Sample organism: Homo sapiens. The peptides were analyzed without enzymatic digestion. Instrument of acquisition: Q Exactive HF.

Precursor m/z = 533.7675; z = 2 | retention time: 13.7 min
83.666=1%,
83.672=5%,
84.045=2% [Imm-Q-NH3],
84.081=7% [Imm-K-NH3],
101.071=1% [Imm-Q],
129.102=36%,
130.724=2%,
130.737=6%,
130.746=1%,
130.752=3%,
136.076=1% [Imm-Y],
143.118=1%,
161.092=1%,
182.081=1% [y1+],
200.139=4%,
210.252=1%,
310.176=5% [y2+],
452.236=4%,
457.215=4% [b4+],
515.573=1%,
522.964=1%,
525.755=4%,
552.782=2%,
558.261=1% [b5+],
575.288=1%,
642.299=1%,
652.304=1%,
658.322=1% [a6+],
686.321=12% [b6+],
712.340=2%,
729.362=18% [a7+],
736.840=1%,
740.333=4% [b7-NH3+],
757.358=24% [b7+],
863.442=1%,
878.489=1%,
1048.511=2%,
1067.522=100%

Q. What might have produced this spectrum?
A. RQGDTQAKY
How sure: almost certain

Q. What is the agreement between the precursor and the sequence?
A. The theoretical value, m/z 533.7674, yields a relative error of +0.1 ppm.

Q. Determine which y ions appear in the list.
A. y1 and y2.

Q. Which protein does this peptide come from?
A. Hepatocyte growth factor-regulated tyrosine kinase substrate (HGS, O14964), residues 36 to 44.